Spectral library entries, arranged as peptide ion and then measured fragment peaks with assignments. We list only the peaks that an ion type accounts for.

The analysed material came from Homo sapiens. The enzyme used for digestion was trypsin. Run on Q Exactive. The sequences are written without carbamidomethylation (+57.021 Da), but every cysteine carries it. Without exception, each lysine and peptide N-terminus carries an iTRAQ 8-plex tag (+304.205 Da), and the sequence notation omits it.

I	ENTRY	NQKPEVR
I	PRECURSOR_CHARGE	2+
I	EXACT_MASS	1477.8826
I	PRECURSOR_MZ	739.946
idx, m/z, norm. int., assignment
1, 158.093, 12, y1-17
2, 175.119, 86, y1
3, 274.188, 100, y2
4, 305.211, 25, whole tag
5, 419.252, 45, b1
6, 483.258, 14, y4-17
7, 500.283, 53, y4
8, 519.320, 6, a2
9, 547.312, 24, b2
10, 731.432, 32, precursor-17(2+)
11, 932.580, 23, y5
12, 979.612, 6, b3
13, 1060.632, 21, y6
14, 1205.696, 12, b5
$$$$
ID confidence: almost certain, 98%

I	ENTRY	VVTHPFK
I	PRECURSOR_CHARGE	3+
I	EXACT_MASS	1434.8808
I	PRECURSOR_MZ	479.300
idx, m/z, norm. int., assignment
1, 110.072, 100, imm H
2, 305.209, 25, whole tag
3, 348.224, 5, y3(2+)
4, 376.286, 7, a1
5, 404.278, 39, b1
6, 451.315, 42, y1
7, 503.347, 18, b2
8, 586.385, 18, b3-18
9, 598.382, 17, y2
10, 604.395, 10, b3
11, 695.437, 13, y3
$$$$
ID confidence: almost certain, 98%

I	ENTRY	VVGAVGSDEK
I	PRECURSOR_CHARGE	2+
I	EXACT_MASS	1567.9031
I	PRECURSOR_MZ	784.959
idx, m/z, norm. int., assignment
1, 305.210, 45, whole tag
2, 376.284, 19, a1
3, 404.278, 100, b1
4, 451.316, 41, y1
5, 503.346, 20, b2
6, 560.374, 15, b3
7, 562.340, 9, y2-18
8, 580.363, 13, y2
9, 631.408, 26, b4
10, 730.474, 12, b5
11, 839.433, 11, y5
12, 1066.562, 9, y8
13, 1165.633, 10, y9
$$$$
ID confidence: almost certain, 99%